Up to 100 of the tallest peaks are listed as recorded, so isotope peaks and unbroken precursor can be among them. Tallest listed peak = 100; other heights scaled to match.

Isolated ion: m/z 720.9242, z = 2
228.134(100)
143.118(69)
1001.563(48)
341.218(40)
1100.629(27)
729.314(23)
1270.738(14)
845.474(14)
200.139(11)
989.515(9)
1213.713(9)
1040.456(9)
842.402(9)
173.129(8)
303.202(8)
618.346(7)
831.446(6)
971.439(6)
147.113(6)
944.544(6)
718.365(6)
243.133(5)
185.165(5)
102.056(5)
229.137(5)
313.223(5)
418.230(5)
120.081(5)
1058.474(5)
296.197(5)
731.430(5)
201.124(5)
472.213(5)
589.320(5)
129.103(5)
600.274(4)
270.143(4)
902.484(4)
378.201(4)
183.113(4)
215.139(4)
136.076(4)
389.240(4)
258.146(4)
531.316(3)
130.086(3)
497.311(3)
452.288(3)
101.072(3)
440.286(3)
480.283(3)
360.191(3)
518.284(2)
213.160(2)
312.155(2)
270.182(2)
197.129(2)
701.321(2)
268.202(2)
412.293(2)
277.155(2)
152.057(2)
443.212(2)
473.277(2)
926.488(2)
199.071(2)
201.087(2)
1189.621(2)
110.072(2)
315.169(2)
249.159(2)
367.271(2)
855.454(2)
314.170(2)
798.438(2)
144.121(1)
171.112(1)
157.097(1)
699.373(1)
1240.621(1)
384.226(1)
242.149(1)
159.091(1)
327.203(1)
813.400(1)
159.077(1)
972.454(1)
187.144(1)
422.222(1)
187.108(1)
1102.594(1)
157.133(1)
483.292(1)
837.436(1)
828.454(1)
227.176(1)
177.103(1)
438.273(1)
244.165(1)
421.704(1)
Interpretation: (cam)-LGLVGVNLSLDGVK
Assignment confidence: 85%
Lower-ranked matches: something else (15%)
Molecular formula: C64H113N17O20 | Monoisotopic mass: 1439.8348 Da | Share of listed intensity explained: 68% | From protein: ATP-citrate synthase (Acly, Q91V92) | Position in protein: 69-82 | Residues the ladder does not order: G12-V13
Peak identities: 129.103: y1-H2O+; 130.086: y1-NH3+; 143.118: a1+; 144.121: a1+ isotope; 147.113: y1+; 157.097: internal-VG; 171.112: b1+; 173.129: internal-LS-CO; 183.113: internal-LS-H2O; 185.165: internal-LV-CO; 200.139: a2+; 201.124: internal-LS; 213.160: internal-LV; 228.134: b2+; 229.137: b2+ isotope; 270.182: internal-GLV; 303.202: y3+; 313.223: a3+; 315.169: internal-NLS; 327.203: internal-VNL; 341.218: b3+; 384.226: internal-GVNL; 412.293: a4+; 418.230: y4+; 440.286: b4+; 497.311: b5+; 531.316: y5+; 618.346: y6+; 731.430: y7+; 828.454: y8-NH3+; 845.474: y8+; 944.544: y9+; 1001.563: y10+; 1100.629: y11+; 1213.713: y12+; 1270.738: y13+

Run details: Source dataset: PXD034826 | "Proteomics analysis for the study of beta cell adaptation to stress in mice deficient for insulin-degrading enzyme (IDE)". Biological source: Mus musculus. Conditions of this sample: strain: NOD; material: pancreatic islets. The proteins had been digested by trypsin. Measurements were performed with timsTOF as the instrument. Fragment m/z values are singly charged equivalents where a charge could be assigned, and as recorded otherwise.